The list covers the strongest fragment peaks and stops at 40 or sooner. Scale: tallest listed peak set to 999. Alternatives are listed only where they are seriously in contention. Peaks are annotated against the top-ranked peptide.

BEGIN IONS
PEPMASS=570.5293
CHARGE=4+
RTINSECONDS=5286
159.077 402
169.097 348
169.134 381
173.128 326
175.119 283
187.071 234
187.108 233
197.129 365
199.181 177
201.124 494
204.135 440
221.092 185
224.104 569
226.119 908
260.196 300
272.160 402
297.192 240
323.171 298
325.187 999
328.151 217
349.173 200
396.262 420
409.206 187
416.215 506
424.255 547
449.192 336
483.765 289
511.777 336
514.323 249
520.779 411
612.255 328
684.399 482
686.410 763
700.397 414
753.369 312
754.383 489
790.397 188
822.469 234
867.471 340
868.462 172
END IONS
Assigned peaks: 187.108 (y2-NH3) | 204.135 (y2) | 221.092 (b2) | 416.215 (y4) | 790.397 (y14^2+)
Proposed sequence: YGENVHYEAFGHAFIKPDGK [0.60]
Measured neutral mass: 2278.088 Da

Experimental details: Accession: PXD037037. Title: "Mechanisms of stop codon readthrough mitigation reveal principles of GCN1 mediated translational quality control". Species listed for the study: Caenorhabditis elegans and Homo sapiens. Digestion: trypsin. The peptide ions were fragmented by HCD; the mass spectrometer was Q Exactive HF.